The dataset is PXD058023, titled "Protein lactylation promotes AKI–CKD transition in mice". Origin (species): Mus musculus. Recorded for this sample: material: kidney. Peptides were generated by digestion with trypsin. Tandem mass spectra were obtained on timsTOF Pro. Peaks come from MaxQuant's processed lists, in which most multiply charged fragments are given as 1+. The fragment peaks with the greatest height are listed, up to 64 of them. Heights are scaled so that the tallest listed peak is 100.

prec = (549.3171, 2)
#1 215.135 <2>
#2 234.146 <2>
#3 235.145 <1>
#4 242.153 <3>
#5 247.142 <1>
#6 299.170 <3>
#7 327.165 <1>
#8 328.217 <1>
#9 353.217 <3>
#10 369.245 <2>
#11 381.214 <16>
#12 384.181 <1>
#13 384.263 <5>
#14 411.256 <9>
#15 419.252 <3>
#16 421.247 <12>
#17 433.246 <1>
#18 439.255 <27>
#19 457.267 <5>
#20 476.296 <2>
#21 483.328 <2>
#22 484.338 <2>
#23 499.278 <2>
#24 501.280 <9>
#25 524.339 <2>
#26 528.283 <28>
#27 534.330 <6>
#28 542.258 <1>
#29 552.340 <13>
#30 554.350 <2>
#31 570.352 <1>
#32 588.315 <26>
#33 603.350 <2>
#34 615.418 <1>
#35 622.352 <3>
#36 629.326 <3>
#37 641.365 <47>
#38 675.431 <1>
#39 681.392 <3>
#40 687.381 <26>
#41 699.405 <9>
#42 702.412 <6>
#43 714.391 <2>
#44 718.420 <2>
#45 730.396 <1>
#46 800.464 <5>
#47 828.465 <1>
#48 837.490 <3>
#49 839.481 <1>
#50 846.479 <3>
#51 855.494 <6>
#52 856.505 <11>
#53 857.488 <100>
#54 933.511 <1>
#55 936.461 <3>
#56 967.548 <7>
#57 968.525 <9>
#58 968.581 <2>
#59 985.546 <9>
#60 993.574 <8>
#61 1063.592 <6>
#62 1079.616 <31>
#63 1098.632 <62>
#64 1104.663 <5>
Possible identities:
#1 ELK(+86.04)LFFSK - 90%
Modified residues: hydroxyisobutyrylation on K3
Formula: C54H84N10O14
Precursor mass error: +2.5 ppm
Explained intensity: 29%
Backbone bonds with an ion: 6 of 7
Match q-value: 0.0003
Protein match: Lipopolysaccharide-responsive and beige-like anchor protein (Lrba, Q9ESE1)
Location: 168-175
Species: Mus musculus
Order taken from the database: S7-K8
Peak assignments: 641.365 [y5], 528.283 [y4], 439.255 [b3-H2O], 381.214 [y3], 552.340 [b4-H2O], 699.405 [b5-H2O], 855.494 [y6], 457.267 [b3], 846.479 [b6-H2O], 837.490 [y6-H2O], 419.252 [y6-H2O^2], 234.146 [y2], 215.135 [a2], 968.581 [y7], 570.352 [b4], 933.511 [b7-H2O]